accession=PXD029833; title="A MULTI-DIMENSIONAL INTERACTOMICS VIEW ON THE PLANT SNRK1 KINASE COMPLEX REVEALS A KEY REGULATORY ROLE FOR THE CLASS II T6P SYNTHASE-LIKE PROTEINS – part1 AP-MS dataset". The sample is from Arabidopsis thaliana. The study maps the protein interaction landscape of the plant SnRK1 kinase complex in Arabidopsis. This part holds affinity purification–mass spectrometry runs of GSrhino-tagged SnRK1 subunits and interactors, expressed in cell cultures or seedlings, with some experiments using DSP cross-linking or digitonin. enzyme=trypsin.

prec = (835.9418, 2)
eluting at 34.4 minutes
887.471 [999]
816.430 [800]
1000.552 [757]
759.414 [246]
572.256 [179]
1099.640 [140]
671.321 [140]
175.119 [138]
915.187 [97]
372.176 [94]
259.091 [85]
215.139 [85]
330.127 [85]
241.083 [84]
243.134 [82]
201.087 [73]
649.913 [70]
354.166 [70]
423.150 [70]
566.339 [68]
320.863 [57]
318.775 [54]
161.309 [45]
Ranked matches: {"ELEEAVLAGGTAANAVR": "very high"}
Formula: C70H119N21O26 | Calculated monoisotopic mass: 1669.8635 Da | Error: +3.3 ppm | Share of listed intensity explained: 90% | Measured neutral mass: 1669.869 Da | Residues whose order the peaks leave open: E1-L2, E4-A5, G10-V16
Assignments: 175.119 y1, 759.414 y8, 816.430 y9, 887.471 y10, 1000.552 y11, 1099.640 y12, 243.134 b2, 372.176 b3, 572.256 b5, 671.321 b6, 354.166 b3-H2O, 215.139 a2, 201.087 int EA, 241.083 int EE-H2O, 259.091 int EE, 330.127 int EEA